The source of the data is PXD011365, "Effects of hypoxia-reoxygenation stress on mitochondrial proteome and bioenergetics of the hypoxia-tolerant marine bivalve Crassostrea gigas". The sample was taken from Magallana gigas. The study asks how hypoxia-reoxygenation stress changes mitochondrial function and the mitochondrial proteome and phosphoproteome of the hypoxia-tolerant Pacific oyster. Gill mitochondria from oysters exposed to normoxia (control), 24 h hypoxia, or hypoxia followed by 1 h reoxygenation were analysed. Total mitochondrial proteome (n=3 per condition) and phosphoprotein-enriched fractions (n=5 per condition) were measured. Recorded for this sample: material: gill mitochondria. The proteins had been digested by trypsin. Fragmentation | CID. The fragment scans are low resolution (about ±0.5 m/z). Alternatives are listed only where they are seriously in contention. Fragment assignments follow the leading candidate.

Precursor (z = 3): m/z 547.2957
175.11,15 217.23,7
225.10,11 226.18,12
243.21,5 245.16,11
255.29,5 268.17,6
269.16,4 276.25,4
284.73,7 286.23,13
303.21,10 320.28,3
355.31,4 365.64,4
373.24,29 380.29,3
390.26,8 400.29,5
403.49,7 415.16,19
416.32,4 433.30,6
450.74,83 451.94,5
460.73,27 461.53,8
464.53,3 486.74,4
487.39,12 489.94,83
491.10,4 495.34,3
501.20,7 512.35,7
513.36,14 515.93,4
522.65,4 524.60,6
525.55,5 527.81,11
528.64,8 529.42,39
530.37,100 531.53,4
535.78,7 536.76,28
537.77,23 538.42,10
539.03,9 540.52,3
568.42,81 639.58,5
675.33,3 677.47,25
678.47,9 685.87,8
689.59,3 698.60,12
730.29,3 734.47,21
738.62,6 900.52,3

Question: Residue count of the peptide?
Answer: The peptide has 16 residues.

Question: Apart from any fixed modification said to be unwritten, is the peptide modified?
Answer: Yes, it is modified: oxidation on M9.

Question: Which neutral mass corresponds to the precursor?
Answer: (m/z − 1.00728) × 3 = 1638.865 Da.

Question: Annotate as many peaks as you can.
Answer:
- y1+ +R, 175.11
- y3+ +QP, 400.29
- y5+ +PA, 568.42
- y10++, 540.52
- y13++ +PPP, 685.87
- y14++ +P, 734.47
- b11++, 536.76
- b11-H2O++, 527.81

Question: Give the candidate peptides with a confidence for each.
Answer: TAPPPPPPM(+15.99)VAPAQPR, 95%

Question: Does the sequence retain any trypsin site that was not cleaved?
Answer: None.

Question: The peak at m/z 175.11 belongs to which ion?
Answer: The ion observed at m/z 175.11 is y1+. It represents the last residue (R), charge 1+.

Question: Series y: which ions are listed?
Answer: y1, y3, y5, y10, y13 and y14.